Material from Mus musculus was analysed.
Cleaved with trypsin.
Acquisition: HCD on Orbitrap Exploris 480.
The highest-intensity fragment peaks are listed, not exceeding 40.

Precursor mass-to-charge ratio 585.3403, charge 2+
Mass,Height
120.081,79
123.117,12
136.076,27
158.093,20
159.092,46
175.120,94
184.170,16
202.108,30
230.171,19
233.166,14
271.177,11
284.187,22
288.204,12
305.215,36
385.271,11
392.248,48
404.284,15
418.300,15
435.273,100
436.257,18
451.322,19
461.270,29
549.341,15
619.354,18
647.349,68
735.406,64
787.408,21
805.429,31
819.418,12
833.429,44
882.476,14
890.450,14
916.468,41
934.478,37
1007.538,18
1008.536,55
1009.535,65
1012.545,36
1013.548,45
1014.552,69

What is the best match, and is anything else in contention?
1. [TMTpro]-MLADFLR	high

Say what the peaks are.
120.081 imm(F) | 158.093 y1-NH3 | 175.120 y1 | 271.177 y2-NH3 | 288.204 y2 | 305.215 cleaved tag | 435.273 y3 | 436.257 b1 | 549.341 b2 | 735.406 b4 | 882.476 b5

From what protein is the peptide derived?
Regulation of nuclear pre-mRNA domain-containing protein 1A (Rprd1a, Q8VDS4), residues 243 to 249.

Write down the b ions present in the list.
b1, b2, b4 and b5.